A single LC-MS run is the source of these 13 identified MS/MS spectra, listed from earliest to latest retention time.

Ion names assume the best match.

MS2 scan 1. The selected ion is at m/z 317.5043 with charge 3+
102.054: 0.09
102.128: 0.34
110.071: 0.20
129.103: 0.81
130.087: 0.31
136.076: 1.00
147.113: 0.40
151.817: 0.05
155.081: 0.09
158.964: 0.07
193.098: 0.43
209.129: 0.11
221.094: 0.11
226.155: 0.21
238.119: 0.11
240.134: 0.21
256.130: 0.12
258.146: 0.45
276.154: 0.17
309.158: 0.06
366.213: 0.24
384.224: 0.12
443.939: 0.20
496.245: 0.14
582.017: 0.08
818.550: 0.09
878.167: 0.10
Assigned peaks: y1 = 147.113, y2 = 276.154, y4 = 496.245, b2 = 226.155, b4 = 384.224, y1-H2O = 129.103, y1-NH3 = 130.087, y2-H2O = 258.146, b2-NH3 = 209.129, b4-H2O = 366.213, internal PG = 155.081, internal GY-CO = 193.098, internal GY = 221.094, internal PGT-H2O = 238.119, internal PGT = 256.130, immonium E = 102.054, immonium Y = 136.076
Possible identities:
1) KPGTAGYEK [99%]
Monoisotopic mass: 949.4869 Da; Share of listed intensity explained: 78%; Cleavages seen: 5 of 8; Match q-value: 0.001; Measured neutral mass: 949.491 Da

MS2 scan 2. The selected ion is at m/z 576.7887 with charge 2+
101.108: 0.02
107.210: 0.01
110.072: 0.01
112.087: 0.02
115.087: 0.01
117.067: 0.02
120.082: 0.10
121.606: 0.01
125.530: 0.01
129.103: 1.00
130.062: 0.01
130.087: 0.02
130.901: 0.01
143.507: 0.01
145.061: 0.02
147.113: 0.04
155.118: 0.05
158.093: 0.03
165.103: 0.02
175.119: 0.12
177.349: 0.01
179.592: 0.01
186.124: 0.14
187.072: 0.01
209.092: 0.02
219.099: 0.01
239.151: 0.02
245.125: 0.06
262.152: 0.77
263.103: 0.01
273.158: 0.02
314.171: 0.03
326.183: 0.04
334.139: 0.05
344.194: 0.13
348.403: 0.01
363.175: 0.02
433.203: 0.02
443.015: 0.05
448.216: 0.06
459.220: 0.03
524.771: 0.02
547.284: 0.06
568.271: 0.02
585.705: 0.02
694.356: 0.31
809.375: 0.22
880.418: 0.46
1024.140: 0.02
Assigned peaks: y1 = 175.119, y2 = 262.152, y4 = 448.216, y5 = 547.284, y6 = 694.356, y7 = 809.375, y8 = 880.418, b2 = 145.061, b3 = 273.158, b4 = 344.194, b5 = 459.220, y1-NH3 = 158.093, y2-NH3 = 245.125, b4-H2O = 326.183, a2 = 117.067, precursor-NH3^2+ = 568.271, internal GK = 186.124, internal AD = 187.072, internal DF = 263.103, internal ADF = 334.139, immonium K = 101.108, immonium R-NH3 = 112.087, immonium F = 120.082
Possible identities:
1) SGKADFVADSR [99%]
Monoisotopic mass: 1151.5571 Da; Share of listed intensity explained: 64%; Cleavages seen: 8 of 10; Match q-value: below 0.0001; Measured neutral mass: 1151.563 Da

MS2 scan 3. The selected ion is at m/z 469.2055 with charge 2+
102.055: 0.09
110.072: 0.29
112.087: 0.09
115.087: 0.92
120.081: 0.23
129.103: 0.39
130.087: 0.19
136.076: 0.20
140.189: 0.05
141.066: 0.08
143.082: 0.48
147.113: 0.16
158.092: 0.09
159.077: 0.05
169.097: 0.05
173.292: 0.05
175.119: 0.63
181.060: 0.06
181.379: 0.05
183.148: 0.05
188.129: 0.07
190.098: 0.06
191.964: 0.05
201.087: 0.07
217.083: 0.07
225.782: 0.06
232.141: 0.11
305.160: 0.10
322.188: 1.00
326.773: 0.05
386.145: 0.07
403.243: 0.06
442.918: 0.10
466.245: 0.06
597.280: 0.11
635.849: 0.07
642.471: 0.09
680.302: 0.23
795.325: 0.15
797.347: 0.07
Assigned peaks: y1 = 175.119, y2 = 322.188, y5 = 680.302, y6 = 795.325, b2 = 143.082, y1-NH3 = 158.092, y2-NH3 = 305.160, a2 = 115.087, immonium E = 102.055, immonium R-NH3 = 112.087, immonium F = 120.081
Possible identities:
1) AADENDFR [95%]
Monoisotopic mass: 936.3937 Da; Share of listed intensity explained: 59%; Cleavages seen: 4 of 7; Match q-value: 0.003; Measured neutral mass: 936.396 Da

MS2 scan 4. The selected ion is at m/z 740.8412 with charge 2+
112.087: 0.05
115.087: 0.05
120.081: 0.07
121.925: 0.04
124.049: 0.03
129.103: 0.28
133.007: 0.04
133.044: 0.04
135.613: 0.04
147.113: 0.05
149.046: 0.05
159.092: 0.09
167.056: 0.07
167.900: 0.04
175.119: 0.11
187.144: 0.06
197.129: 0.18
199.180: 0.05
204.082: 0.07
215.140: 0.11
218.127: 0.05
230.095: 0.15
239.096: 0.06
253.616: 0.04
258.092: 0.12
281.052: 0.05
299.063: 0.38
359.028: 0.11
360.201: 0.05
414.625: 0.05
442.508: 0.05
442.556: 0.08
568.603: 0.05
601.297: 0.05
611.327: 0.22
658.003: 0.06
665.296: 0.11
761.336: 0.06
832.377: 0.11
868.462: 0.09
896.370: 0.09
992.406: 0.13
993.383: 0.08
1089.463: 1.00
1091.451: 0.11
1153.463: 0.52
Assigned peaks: y1 = 175.119, y6 = 665.296, y8 = 896.370, y10 = 1153.463, b2 = 215.140, y7-CH4SO = 761.336, y8-CH4SO = 832.377, y9-CH4SO = 992.406, y10-CH4SO = 1089.463, b2-H2O = 197.129, a2 = 187.144, immonium R-NH3 = 112.087, immonium C(cam) = 133.044
Possible identities:
1) ITIPC(+57.02)AC(+57.02)GGTM(+15.99)QR [90%]
Monoisotopic mass: 1479.6632 Da; Share of listed intensity explained: 48%; Cleavages seen: 5 of 12; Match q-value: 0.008; Measured neutral mass: 1479.668 Da

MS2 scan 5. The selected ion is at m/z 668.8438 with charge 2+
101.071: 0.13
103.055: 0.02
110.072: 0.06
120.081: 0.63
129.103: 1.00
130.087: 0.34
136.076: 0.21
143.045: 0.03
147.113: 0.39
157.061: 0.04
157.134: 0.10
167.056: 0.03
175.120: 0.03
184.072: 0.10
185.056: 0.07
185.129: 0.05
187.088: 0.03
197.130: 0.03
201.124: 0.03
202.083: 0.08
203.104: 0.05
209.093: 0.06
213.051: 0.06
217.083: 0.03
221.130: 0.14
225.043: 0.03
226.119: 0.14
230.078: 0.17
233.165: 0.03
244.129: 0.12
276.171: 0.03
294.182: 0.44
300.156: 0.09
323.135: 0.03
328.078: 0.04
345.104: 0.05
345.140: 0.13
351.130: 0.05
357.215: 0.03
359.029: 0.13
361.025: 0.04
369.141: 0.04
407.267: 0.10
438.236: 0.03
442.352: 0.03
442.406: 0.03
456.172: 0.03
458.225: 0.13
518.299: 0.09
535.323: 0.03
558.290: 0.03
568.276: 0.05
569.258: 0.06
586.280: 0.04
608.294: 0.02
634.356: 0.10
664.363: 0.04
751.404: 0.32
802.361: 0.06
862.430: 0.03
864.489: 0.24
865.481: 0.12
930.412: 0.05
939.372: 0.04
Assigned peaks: y1 = 147.113, y2 = 294.182, y3 = 407.267, y4 = 535.323, y5 = 664.363, y6 = 751.404, y7 = 864.489, b2 = 230.078, b3 = 345.104, b5 = 586.280, b7 = 802.361, b8 = 930.412, y1-H2O = 129.103, y1-NH3 = 130.087, y2-H2O = 276.171, y4-NH3 = 518.299, b2-NH3 = 213.051, b3-NH3 = 328.078, b4-NH3 = 456.172, b5-H2O = 568.276, b5-NH3 = 569.258, a2 = 202.083, a5 = 558.290, internal LS = 201.124, internal SE = 217.083, internal DK = 244.129, internal SEQ = 345.140, internal DKL = 357.215, internal LSEQ = 458.225, immonium Q = 101.071, immonium F = 120.081
Possible identities:
1) NDDKLSEQLFK [99%]
Monoisotopic mass: 1335.6670 Da; Share of listed intensity explained: 71%; Cleavages seen: 9 of 10; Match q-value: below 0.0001; Measured neutral mass: 1335.673 Da

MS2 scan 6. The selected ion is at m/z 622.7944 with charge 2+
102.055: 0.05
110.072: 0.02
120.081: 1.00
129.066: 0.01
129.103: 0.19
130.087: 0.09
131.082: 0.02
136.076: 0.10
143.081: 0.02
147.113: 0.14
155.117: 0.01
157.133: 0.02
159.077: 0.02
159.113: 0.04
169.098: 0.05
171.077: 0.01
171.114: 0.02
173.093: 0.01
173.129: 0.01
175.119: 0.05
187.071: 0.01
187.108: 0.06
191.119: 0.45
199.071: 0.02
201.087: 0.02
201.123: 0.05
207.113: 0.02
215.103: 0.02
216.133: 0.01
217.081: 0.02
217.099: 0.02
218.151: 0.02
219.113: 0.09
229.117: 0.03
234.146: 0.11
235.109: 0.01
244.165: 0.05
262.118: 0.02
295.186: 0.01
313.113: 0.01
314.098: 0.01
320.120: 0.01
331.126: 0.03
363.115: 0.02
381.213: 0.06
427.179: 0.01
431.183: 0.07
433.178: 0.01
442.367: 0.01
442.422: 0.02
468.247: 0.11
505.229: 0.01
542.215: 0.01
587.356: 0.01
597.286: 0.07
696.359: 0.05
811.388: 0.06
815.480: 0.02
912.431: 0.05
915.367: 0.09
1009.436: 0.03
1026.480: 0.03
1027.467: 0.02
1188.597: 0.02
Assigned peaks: y1 = 147.113, y2 = 234.146, y3 = 381.213, y4 = 468.247, y5 = 597.286, y6 = 696.359, y7 = 811.388, y8 = 912.431, y9 = 1026.480, b2 = 219.113, y1-H2O = 129.103, y1-NH3 = 130.087, y2-H2O = 216.133, y9-NH3 = 1009.436, y9-NH3^2+ = 505.229, a2 = 191.119, internal DV-CO = 187.108, internal TD-H2O = 199.071, internal VE-CO = 201.123, internal SF-CO = 207.113, internal DV = 215.103, internal TD = 217.081, internal SF-H2O = 217.099, internal VE = 229.117, internal SF = 235.109, internal FN = 262.118, internal NTD-H2O = 313.113, internal NTD = 331.126, immonium E = 102.055, immonium F = 120.081
Possible identities:
1) AFNTDVESFSK [99%]
Monoisotopic mass: 1243.5721 Da; Share of listed intensity explained: 77%; Cleavages seen: 9 of 10; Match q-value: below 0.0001; Measured neutral mass: 1243.574 Da

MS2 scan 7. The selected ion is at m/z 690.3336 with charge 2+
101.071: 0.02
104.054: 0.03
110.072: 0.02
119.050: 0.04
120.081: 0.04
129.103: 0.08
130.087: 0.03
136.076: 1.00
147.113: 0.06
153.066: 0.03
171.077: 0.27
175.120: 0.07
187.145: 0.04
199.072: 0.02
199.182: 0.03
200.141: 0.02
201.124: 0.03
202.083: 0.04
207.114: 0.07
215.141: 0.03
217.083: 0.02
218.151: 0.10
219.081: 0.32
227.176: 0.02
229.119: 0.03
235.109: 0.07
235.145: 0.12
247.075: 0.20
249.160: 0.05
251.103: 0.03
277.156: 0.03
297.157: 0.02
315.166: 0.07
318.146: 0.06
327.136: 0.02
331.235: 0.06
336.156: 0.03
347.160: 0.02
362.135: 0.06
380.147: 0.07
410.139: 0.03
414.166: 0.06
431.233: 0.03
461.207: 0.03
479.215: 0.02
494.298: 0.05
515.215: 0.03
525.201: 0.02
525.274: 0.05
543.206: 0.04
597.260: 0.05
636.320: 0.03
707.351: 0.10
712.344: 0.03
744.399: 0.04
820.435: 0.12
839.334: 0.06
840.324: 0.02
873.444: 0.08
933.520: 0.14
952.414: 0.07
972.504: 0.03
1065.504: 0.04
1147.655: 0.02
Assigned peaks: y1 = 175.120, y6 = 839.334, y7 = 952.414, y8 = 1065.504, b2 = 202.083, b3 = 315.166, b3-H2O = 297.157
Possible identities:
1) NSLLIC(+57.02)C(+57.02)SAWR [90%]
Monoisotopic mass: 1378.6486 Da; Share of listed intensity explained: 8%; Cleavages seen: 5 of 10; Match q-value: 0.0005; Measured neutral mass: 1378.653 Da
Probable co-eluting peptide: DMYVESYYIAK (2+), giving y1 = 147.113, y2 = 218.151, b2 = 247.075, y3 = 331.235, b3 = 410.139, y4 = 494.298, y6 = 744.399, y7 = 873.444, y8 = 972.504

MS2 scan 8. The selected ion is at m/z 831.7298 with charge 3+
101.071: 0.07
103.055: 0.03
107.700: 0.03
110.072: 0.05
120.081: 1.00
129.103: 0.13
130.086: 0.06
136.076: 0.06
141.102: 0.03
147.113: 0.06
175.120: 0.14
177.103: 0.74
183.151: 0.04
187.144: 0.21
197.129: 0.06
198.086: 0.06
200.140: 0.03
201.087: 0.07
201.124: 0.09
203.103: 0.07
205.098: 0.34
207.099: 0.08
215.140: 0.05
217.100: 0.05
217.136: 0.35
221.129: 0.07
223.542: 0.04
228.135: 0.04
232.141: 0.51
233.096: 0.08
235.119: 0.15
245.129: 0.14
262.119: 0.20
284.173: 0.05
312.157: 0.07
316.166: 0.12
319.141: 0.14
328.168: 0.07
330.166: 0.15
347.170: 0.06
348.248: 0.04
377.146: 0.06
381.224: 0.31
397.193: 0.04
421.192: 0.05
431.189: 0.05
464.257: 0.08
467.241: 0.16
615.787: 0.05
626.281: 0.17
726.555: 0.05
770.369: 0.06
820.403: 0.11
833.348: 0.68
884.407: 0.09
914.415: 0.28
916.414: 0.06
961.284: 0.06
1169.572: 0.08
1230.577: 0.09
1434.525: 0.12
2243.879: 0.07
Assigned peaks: y1 = 147.113, y2 = 284.173, y3 = 381.224, y6 = 770.369, y7 = 884.407, b2 = 205.098, b3 = 319.141, y1-H2O = 129.103, y1-NH3 = 130.086, y7-CH4SO = 820.403, a2 = 177.103, internal DLT-H2O = 312.157, internal DLT = 330.166, internal NFD = 377.146, immonium Q = 101.071, immonium H = 110.072, immonium F = 120.081
Possible identities:
1) GFNFDLTMINTAGNINNQM(+15.99)PHK [90%]
Monoisotopic mass: 2492.1577 Da; Share of listed intensity explained: 41%; Cleavages seen: 7 of 21; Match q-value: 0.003; Measured neutral mass: 2492.168 Da

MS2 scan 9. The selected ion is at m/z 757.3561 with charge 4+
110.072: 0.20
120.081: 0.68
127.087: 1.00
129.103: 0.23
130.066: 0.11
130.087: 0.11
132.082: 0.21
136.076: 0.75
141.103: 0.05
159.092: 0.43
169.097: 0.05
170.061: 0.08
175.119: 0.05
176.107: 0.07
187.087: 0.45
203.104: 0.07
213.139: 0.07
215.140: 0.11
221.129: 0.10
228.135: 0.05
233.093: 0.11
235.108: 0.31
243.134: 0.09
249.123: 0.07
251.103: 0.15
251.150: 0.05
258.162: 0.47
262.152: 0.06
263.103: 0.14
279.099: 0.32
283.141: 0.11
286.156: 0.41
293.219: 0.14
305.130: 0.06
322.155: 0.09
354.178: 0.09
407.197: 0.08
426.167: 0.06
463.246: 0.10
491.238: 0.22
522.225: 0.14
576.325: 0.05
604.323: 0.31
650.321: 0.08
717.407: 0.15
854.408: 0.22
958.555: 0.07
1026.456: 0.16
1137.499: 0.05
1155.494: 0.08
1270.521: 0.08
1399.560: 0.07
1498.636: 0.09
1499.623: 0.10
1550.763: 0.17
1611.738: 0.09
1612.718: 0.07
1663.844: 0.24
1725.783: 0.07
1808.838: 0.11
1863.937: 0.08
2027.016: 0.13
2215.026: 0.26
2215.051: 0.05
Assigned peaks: y3 = 407.197, y4 = 522.225, y5 = 650.321, y7 = 854.408, y9 = 1026.456, y10 = 1155.494, y11 = 1270.521, y12 = 1399.560, y13 = 1498.636, y14 = 1611.738, y20 = 2215.026, b2 = 286.156, y1-H2O = 129.103, y1-NH3 = 130.087, y2-NH3^2+ = 130.066, y10-H2O = 1137.499, a2 = 258.162, internal PA-CO = 141.103, internal PA = 169.097, internal FT-CO = 221.129, internal DF-CO = 235.108, internal FT = 249.123, internal YD-CO = 251.103, internal HL = 251.150, internal DF = 263.103, internal YD = 279.099, internal PAN = 283.141, internal PANA = 354.178, internal YDF = 426.167, internal PANAH = 491.238, internal PANAHL = 604.323, immonium H = 110.072, immonium F = 120.081, immonium Y = 136.076, immonium W = 159.092
Possible identities:
1) VWYDFTPANAHLIVEDEGDGFKDMEK [90%]
Monoisotopic mass: 3025.3804 Da; Share of listed intensity explained: 62%; Cleavages seen: 12 of 25; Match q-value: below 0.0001; Measured neutral mass: 3025.395 Da

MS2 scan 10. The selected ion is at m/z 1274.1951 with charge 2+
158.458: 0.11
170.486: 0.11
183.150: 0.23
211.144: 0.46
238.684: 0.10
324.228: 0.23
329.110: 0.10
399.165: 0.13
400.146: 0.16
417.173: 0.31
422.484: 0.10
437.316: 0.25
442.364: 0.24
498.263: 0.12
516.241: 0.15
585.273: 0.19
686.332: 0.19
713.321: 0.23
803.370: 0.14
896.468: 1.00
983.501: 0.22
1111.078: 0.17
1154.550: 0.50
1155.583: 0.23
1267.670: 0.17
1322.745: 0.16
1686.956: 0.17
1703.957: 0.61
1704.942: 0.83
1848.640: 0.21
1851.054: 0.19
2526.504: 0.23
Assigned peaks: y4 = 498.263, y6 = 686.332, y8 = 896.468, y9 = 983.501, y11 = 1154.550, y12 = 1267.670, y16 = 1703.957, b6 = 516.241, y16-NH3 = 1686.956, b8-H2O = 713.321, internal IP-CO = 183.150, internal IP = 211.144, internal IPI = 324.228
Possible identities:
1) VSGSNANTIPIIILGNSPITSTYSK [90%]
Monoisotopic mass: 2546.3592 Da; Share of listed intensity explained: 52%; Cleavages seen: 8 of 24; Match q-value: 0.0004; Measured neutral mass: 2546.376 Da

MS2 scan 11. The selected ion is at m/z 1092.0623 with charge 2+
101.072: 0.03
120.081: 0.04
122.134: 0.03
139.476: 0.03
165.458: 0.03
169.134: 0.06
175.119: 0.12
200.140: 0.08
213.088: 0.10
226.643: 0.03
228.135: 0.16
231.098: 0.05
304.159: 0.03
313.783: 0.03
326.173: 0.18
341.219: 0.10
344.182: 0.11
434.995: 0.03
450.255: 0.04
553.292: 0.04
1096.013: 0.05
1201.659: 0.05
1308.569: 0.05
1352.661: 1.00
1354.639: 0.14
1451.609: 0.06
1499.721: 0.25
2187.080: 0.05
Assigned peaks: y1 = 175.119, y2 = 304.159, y11 = 1352.661, y12 = 1499.721, b2 = 231.098, b3 = 344.182, b2-H2O = 213.088, b3-H2O = 326.173, internal IN-CO = 200.140, internal IN = 228.135, internal LIN = 341.219, immonium F = 120.081
Possible identities:
1) ETLINLFPVETYTNLMER [90%]
Monoisotopic mass: 2182.0980 Da; Share of listed intensity explained: 75%; Cleavages seen: 6 of 17; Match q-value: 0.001; Measured neutral mass: 2182.110 Da

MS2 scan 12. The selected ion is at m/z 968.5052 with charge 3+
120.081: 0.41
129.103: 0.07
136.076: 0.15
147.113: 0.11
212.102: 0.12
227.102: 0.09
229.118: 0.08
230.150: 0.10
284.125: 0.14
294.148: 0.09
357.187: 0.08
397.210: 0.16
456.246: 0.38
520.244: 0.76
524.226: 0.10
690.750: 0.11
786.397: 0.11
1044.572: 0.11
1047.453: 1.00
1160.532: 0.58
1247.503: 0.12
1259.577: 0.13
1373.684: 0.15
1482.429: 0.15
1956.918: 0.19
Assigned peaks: y1 = 147.113, y2 = 294.148, y3^2+ = 212.102, y4 = 520.244, b3 = 357.187, b9 = 1047.453, b9^2+ = 524.226, b10 = 1160.532, b11 = 1259.577, y1-H2O = 129.103, y2-CH4SO = 230.150, y4-CH4SO = 456.246, internal PE = 227.102, internal PEG = 284.125, internal IPEG = 397.210, immonium F = 120.081
Possible identities:
1) RAENEENFGIVLIPEGLIEFIPEM(+15.99)K [90%]
Monoisotopic mass: 2902.4786 Da; Share of listed intensity explained: 79%; Cleavages seen: 8 of 24; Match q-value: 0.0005; Measured neutral mass: 2902.494 Da

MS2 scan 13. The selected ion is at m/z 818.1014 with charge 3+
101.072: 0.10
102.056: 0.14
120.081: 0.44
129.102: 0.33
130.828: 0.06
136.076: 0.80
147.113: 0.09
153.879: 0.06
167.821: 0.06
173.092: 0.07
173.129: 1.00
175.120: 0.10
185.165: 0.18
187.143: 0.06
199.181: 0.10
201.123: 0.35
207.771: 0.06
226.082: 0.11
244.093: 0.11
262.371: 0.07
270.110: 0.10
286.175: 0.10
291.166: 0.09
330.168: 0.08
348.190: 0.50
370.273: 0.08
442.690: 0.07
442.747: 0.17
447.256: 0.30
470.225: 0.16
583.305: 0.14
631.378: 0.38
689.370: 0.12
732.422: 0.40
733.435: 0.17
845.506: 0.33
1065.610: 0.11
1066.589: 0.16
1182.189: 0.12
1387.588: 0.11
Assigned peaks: y1 = 147.113, y3 = 291.166, y4 = 348.190, y5 = 447.256, y7 = 631.378, y8 = 732.422, y9 = 845.506, y11 = 1065.610, b2 = 201.123, b3 = 330.168, y1-H2O = 129.102, b5-H2O = 470.225, b6-H2O = 583.305, a2 = 173.129, internal TA = 173.092, internal EN-H2O = 226.082, internal EN = 244.093, internal ITA = 286.175, immonium E = 102.056, immonium Y = 136.076
Possible identities:
1) TVEGTLISLENETGYITALVGGSK [90%]
Monoisotopic mass: 2451.2745 Da; Share of listed intensity explained: 70%; Cleavages seen: 10 of 23; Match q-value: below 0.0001; Measured neutral mass: 2451.282 Da

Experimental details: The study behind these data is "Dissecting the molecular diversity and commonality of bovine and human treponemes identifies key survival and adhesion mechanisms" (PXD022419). Conditions of this sample: material: cell pellet. Protein digestion was performed with trypsin. MS instrument: Q Exactive.